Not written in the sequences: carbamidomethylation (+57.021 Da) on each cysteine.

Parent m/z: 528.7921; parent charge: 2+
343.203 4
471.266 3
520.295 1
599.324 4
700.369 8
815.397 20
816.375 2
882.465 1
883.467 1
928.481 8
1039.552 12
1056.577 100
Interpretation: KLDTQQPAR (confidence 99%)
Modifications: none
Chemical formula: C44H77N15O15
Calculated monoisotopic mass: 1055.5724 Da
Precursor error: -2.6 ppm
Share of listed intensity explained: 88%
Bonds covered: 6 of 8
Organism: Akkermansia muciniphila
Observed mass: 1055.570 Da
Order not fixed by the main ion series: Q6-A8
Fragment assignments:
471.266: y4
599.324: y5
700.369: y6
815.397: y7
928.481: y8
882.465: b8
1056.577: precursor
883.467: b8 isotope

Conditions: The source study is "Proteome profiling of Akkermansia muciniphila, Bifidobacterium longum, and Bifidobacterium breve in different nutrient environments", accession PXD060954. This one is from Akkermansia muciniphila ATCC BAA-835. Sample details: strain: ATCC BAA-835; treatment: monoculture; medium: BHI base medium; material: cell pellet; time: 24 h. Protease: trypsin. Spectra were acquired on timsTOF Pro.